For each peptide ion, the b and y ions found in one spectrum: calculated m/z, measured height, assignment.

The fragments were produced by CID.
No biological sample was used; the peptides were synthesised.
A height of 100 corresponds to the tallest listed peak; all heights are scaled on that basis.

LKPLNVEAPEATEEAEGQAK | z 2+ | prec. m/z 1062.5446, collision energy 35
403.230 = 3 "y4" / 532.273 = 2 "y5" / 603.310 = 5 "y6"
665.434 = 4 "b6" / 732.352 = 4 "y7" / 794.477 = 8 "b7"
861.395 = 6 "y8" / 865.514 = 21 "b8" / 941.955 = 100 "y18 2+"
953.973 = 3 "b18 2+" / 962.567 = 7 "b9" / 989.492 = 4 "b19 2+"
1006.003 = 5 "y19 2+" / 1033.480 = 8 "y10" / 1091.609 = 3 "b10"
1162.647 = 4 "b11" / 1259.575 = 97 "y12" / 1263.694 = 2 "b12"
1330.612 = 45 "y13" / 1392.737 = 3 "b13" / 1459.655 = 34 "y14"
1521.780 = 4 "b14" / 1558.723 = 11 "y15" / 1592.817 = 2 "b15"
1672.766 = 8 "y16" / 1721.859 = 5 "b16" / 1882.903 = 6 "y18"

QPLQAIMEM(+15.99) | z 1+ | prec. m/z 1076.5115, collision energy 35
339.203 = 8 "b3" / 426.136 = 10 "y3" / 467.261 = 4 "b4"
538.298 = 8 "b5" / 539.220 = 18 "y4" / 610.258 = 12 "y5"
651.382 = 37 "b6" / 738.316 = 14 "y6" / 782.423 = 20 "b7"
851.400 = 8 "y7" / 911.466 = 100 "b8" / 948.453 = 4 "y8"

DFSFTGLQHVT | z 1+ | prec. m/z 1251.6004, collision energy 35
484.251 = 2 "y4" / 654.357 = 3 "y6" / 755.405 = 4 "y7"
768.356 = 3 "b7" / 896.415 = 4 "b8" / 902.473 = 3 "y8"
989.505 = 13 "y9" / 1033.474 = 45 "b9" / 1132.542 = 100 "b10"
1136.573 = 12 "y10"

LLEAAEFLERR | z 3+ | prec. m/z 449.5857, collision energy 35
227.175 = 8 "b2" / 460.751 = 2 "y7 2+" / 496.270 = 9 "y8 2+"
560.791 = 100 "y9 2+" / 617.333 = 13 "y10 2+"

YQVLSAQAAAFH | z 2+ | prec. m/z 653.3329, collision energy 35
292.129 = 62 "b2" / 303.145 = 7 "y2" / 374.182 = 18 "y3"
391.198 = 44 "b3" / 445.219 = 17 "y4" / 504.282 = 20 "b4"
507.772 = 7 "y10 2+" / 516.257 = 19 "y5" / 571.801 = 10 "y11 2+"
591.314 = 10 "b5" / 644.315 = 54 "y6" / 662.351 = 3 "b6"
715.352 = 31 "y7" / 790.409 = 9 "b7" / 802.384 = 81 "y8"
861.446 = 17 "b8" / 915.468 = 92 "y9" / 932.484 = 18 "b9"
1003.521 = 6 "b10" / 1014.537 = 100 "y10" / 1150.589 = 18 "b11"

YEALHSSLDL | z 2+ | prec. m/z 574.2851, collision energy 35
247.129 = 20 "y2" / 293.113 = 25 "b2" / 336.172 = 1 "y6 2+"
360.213 = 4 "y3" / 364.150 = 6 "b3" / 428.232 = 2 "y8 2+"
447.245 = 2 "y4" / 451.224 = 3 "b8 2+" / 477.234 = 3 "b4"
508.738 = 100 "b9 2+" / 534.277 = 6 "y5" / 614.293 = 11 "b5"
671.336 = 13 "y6" / 701.325 = 4 "b6" / 784.420 = 7 "y7"
788.357 = 8 "b7" / 855.457 = 46 "y8" / 901.441 = 47 "b8"
984.500 = 3 "y9" / 1016.468 = 32 "b9"

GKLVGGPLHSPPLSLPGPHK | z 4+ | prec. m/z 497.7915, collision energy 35
186.124 = 11 "b2" / 268.153 = 39 "y5 2+" / 299.208 = 4 "b3"
324.695 = 4 "y6 2+" / 348.206 = 3 "y10 3+" / 361.732 = 1 "b8 2+"
368.211 = 2 "y7 2+" / 381.224 = 6 "y3" / 398.276 = 6 "b4"
422.903 = 6 "y12 3+" / 430.261 = 6 "b9 2+" / 438.246 = 7 "y4"
447.594 = 6 "b14 3+" / 455.298 = 2 "b5" / 473.279 = 6 "y9 2+"
485.289 = 3 "b15 3+" / 512.319 = 3 "b6" / 517.640 = 9 "b16 3+"
521.806 = 15 "y10 2+" / 530.963 = 26 "y16 3+" / 535.299 = 100 "y5"
536.647 = 31 "b17 3+" / 563.986 = 35 "y17 3+" / 565.322 = 14 "y11 2+"
570.830 = 4 "b12 2+" / 601.681 = 21 "y18 3+" / 609.372 = 1 "b7"
614.684 = 8 "b19 3+" / 627.372 = 9 "b13 2+" / 633.851 = 5 "y12 2+"
644.379 = 1 "y19 3+" / 648.383 = 4 "y6" / 670.888 = 37 "b14 2+"
722.456 = 4 "b8" / 727.430 = 36 "b15 2+" / 735.415 = 6 "y7"
795.941 = 27 "y16 2+" / 845.475 = 2 "y17 2+" / 946.547 = 2 "b10"

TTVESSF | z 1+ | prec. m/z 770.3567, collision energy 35
253.118 = 6 "y2" / 302.171 = 3 "b3" / 340.150 = 9 "y3"
431.214 = 76 "b4" / 469.193 = 40 "y4" / 518.246 = 55 "b5"
568.261 = 46 "y5" / 605.278 = 100 "b6" / 669.309 = 1 "y6"

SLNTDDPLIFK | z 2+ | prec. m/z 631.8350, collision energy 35
201.123 = 14 "b2" / 294.181 = 59 "y2" / 315.166 = 7 "b3"
366.718 = 1 "y6 2+" / 407.265 = 11 "y3" / 416.214 = 16 "b4"
474.755 = 1 "y8 2+" / 520.349 = 2 "y4" / 531.241 = 97 "b5"
588.319 = 8 "y10 2+" / 617.402 = 41 "y5" / 646.268 = 12 "b6"
732.429 = 43 "y6" / 743.321 = 3 "b7" / 847.456 = 66 "y7"
856.405 = 9 "b8" / 948.504 = 58 "y8" / 969.489 = 72 "b9"
1062.547 = 100 "y9" / 1116.557 = 16 "b10"